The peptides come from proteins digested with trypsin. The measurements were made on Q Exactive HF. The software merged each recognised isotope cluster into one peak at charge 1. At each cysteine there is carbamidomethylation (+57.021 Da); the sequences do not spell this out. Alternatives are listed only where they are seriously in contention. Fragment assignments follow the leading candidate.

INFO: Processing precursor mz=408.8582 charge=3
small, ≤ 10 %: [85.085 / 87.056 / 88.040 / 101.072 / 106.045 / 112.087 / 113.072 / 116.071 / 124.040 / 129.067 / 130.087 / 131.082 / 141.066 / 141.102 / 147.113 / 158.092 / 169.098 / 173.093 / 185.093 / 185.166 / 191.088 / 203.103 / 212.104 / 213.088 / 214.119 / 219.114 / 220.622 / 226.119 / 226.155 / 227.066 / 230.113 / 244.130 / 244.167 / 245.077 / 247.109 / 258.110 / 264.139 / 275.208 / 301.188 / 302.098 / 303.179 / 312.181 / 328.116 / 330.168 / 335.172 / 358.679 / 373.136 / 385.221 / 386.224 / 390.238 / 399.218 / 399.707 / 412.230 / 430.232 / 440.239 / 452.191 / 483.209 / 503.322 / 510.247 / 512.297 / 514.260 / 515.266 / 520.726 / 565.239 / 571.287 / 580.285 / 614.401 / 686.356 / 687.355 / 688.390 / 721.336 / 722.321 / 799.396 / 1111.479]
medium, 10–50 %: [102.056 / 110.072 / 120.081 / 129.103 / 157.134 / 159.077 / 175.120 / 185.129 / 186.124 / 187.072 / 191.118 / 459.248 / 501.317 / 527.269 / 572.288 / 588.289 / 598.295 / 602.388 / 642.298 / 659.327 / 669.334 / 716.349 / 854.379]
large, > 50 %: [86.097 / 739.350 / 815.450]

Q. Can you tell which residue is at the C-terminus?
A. Arginine (R).

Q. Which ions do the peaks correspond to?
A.
  175.120 y1
  303.179 y2
  440.239 y3
  220.622 y3^2
  527.269 y4
  264.139 y4^2
  642.298 y5
  739.350 y6
  854.379 y7
  520.726 y9^2
  1111.479 y10
  185.129 b2
  158.092 y1-NH3
  510.247 y4-NH3
  721.336 y6-H2O
  722.321 y6-NH3
  483.209 y8-H2O^2
  157.134 a2
  258.110 internal AGE
  302.098 internal GED
  328.116 internal DPD
  373.136 internal AGED
  565.239 internal PDSHQ
  86.097 imm(L/I)
  88.040 imm(D)
  101.072 imm(Q)
  102.056 imm(E)
  110.072 imm(H)
  112.087 imm(R-NH3)

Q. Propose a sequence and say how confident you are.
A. LAGEDPDSHQR
Conf.: secure, 99%

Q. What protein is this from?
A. Catalase (bca2, A0ABY3YYN6), residues 242 to 252.

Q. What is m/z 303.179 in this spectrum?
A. The m/z 303.179 peak is y2, meaning the last 2 residues (QR), charge 1+.

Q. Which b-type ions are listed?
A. b2.

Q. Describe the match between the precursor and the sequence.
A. The theoretical m/z is 408.8583, which gives an error of -0.3 ppm.